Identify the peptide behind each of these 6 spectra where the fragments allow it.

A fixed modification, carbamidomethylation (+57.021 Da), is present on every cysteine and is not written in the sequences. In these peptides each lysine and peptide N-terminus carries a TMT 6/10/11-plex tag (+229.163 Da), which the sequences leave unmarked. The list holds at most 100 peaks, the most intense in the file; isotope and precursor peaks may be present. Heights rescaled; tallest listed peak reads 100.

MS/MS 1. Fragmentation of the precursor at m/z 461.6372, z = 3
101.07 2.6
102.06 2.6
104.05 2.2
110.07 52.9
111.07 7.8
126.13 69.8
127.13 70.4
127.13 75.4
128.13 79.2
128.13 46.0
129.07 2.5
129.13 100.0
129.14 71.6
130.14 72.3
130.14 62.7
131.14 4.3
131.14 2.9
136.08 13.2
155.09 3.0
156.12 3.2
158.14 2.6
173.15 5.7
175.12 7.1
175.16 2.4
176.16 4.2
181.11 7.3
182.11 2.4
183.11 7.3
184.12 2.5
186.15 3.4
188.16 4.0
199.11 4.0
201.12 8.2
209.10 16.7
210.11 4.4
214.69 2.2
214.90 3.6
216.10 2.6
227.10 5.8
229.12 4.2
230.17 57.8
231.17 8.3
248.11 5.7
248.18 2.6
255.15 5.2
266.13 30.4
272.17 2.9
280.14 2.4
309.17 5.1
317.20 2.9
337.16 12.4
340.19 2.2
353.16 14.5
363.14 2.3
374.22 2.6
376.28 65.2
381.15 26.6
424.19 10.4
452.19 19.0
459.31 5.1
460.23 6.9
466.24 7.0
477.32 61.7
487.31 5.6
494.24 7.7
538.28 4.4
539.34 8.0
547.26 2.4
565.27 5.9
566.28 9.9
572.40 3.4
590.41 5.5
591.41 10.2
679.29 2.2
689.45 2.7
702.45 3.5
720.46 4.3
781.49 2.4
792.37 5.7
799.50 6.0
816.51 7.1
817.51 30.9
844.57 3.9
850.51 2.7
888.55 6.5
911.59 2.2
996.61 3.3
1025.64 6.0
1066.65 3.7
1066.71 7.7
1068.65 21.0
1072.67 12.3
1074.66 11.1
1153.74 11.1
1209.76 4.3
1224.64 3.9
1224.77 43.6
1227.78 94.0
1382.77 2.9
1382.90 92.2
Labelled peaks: nothing assigned
Top candidate: no confident match

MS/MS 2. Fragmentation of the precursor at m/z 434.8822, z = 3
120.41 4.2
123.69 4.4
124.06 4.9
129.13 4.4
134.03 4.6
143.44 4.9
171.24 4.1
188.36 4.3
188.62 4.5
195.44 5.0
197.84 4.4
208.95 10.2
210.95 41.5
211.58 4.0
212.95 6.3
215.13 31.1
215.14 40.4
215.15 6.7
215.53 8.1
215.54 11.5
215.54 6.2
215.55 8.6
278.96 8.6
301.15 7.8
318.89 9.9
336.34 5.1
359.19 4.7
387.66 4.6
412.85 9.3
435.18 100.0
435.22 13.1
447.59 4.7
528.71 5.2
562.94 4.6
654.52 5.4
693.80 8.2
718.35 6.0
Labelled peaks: nothing assigned
Top candidate: none found

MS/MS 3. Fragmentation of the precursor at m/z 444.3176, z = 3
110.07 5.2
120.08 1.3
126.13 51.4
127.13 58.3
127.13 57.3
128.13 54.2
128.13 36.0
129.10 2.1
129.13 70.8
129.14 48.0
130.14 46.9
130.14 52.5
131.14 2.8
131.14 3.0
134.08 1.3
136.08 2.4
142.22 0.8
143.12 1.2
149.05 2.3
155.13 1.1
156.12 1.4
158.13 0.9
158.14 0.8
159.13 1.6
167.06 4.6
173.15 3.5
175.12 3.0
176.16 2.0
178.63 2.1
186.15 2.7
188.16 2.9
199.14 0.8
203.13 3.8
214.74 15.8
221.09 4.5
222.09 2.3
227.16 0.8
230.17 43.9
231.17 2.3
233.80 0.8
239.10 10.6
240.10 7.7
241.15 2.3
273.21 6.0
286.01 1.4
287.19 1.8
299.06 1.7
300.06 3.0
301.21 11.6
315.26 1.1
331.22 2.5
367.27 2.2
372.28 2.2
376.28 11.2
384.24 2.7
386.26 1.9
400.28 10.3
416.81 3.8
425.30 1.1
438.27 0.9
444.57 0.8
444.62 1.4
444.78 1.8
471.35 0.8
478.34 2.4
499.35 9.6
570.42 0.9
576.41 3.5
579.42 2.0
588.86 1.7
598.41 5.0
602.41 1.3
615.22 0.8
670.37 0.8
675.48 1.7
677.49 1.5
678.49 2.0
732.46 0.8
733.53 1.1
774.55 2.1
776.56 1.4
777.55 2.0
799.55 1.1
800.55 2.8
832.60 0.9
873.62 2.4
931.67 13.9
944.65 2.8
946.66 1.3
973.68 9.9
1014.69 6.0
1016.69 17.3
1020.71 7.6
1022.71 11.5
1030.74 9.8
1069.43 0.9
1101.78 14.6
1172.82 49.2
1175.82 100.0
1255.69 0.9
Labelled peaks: nothing assigned
Top candidate: no reliable match

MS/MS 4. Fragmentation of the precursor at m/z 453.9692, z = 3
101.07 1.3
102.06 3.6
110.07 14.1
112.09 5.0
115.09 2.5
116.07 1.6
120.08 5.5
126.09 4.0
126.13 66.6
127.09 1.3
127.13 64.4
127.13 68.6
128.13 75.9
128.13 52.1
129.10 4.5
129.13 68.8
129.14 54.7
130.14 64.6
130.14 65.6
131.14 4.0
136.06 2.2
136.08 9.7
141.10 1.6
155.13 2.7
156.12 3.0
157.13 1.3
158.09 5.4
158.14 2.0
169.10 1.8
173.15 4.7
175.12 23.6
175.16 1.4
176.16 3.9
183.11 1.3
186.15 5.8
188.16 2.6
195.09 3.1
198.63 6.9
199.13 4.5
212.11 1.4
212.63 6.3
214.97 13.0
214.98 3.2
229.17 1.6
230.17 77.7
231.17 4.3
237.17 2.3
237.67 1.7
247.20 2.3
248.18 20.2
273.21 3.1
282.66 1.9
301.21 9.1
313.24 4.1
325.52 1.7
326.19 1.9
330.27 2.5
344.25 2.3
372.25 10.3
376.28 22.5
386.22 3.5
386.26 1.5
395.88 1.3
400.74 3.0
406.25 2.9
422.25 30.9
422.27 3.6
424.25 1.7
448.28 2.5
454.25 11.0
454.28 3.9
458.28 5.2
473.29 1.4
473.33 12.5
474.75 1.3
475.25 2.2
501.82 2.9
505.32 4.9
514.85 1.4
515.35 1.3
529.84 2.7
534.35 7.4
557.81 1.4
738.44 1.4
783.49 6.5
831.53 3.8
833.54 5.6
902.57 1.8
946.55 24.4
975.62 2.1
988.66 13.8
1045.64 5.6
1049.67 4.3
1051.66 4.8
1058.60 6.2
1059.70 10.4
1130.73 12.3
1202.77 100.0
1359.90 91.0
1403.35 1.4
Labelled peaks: y1 376.28, y3 534.35, y5 988.66, y6 1059.70, b1 301.21, b2 372.25, a1 273.21, a2 344.25, parent 1359.90, cleaved tag 230.17, tag reporter 126.13, tag reporter 127.13, tag reporter 127.13, tag reporter 128.13, tag reporter 128.13, tag reporter 129.13, tag reporter 129.14, tag reporter 130.14, tag reporter 130.14, tag reporter 131.14, cleaved tag 13C 231.17
Top candidate: AAPKGTK (long shot, 25%); else something unlisted (likely, 75%)

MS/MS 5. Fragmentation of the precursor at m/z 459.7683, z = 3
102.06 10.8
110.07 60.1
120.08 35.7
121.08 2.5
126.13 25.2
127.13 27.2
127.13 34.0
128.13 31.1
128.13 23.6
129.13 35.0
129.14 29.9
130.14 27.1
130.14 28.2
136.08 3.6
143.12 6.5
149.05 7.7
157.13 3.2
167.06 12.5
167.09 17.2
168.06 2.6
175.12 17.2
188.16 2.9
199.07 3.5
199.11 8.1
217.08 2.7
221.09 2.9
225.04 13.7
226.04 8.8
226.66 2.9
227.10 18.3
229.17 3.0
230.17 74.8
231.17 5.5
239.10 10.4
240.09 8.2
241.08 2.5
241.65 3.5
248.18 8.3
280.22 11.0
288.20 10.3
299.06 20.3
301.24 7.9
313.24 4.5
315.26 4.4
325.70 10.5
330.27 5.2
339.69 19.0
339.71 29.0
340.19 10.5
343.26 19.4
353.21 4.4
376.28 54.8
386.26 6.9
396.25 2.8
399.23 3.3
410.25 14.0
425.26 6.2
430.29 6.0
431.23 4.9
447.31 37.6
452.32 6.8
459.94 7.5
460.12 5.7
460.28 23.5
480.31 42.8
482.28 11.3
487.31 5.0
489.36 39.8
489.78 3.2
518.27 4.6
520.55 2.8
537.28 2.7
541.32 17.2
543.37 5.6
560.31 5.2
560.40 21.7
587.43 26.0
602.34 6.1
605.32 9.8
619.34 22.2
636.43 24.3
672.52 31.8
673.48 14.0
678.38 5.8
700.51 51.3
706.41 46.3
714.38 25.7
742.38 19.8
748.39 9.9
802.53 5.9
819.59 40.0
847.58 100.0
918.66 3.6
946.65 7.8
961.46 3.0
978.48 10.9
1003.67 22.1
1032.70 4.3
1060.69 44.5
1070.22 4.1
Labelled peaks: nothing assigned
Top candidate: none found

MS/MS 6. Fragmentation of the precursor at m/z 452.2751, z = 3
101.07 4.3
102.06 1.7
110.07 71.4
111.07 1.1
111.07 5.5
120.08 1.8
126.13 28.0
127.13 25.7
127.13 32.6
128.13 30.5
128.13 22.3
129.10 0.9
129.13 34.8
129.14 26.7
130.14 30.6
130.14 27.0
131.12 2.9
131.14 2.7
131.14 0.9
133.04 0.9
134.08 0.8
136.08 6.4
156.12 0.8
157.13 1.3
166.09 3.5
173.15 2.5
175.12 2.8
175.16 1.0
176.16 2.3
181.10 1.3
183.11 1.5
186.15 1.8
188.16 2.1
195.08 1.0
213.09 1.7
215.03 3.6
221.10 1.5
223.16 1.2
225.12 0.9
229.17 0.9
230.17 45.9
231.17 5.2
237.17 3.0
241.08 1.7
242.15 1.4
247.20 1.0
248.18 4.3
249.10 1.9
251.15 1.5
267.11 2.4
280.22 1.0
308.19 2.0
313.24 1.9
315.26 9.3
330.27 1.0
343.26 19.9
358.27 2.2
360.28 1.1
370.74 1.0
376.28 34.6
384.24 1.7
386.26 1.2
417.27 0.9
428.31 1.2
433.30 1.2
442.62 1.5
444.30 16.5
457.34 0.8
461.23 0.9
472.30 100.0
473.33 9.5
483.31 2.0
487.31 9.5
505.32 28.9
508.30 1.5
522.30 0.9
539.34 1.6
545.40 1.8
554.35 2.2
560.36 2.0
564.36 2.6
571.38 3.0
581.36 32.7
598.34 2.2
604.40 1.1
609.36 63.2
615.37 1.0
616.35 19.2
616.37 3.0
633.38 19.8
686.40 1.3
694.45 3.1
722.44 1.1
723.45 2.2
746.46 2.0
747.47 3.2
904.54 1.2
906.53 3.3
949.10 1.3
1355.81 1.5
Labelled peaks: y1 376.28, y2 505.32, y3 633.38, y4 746.46, b1 343.26, b2 472.30, b3 609.36, b4 722.44, y1-H2O 358.27, y2-H2O 487.31, y3-H2O 615.37, y3-NH3 616.35, y3-H2O++ 308.19, a1 315.26, a2 444.30, a3 581.36, a4 694.45, HL-CO internal 223.16, LQ internal 242.15, EH-H2O internal 249.10, HL internal 251.15, EH internal 267.11, imm Q 101.07, imm E 102.06, imm H 110.07, cleaved tag 230.17, tag reporter 126.13, tag reporter 127.13, tag reporter 127.13, tag reporter 128.13, tag reporter 128.13, tag reporter 129.13, tag reporter 129.14, tag reporter 130.14, tag reporter 130.14, tag reporter 131.14, tag reporter 131.14, imm H 13C 111.07, cleaved tag 13C 231.17
Top candidate: LEHLQEK (toss-up, 55%); else IEHLQEK (long shot, 35%)
These differ only by I and L, which have the same mass.

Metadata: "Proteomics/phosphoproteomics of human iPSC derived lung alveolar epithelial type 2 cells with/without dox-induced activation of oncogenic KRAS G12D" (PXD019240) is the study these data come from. Species sampled: Homo sapiens. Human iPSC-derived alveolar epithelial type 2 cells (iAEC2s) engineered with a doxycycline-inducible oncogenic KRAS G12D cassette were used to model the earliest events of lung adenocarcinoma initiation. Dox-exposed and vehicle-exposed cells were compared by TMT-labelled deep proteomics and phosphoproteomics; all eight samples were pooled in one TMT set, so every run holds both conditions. Proteolysis was carried out with trypsin. Instrument used: Q Exactive HF-X. Charge deconvolution was applied to those fragments whose charge was readable.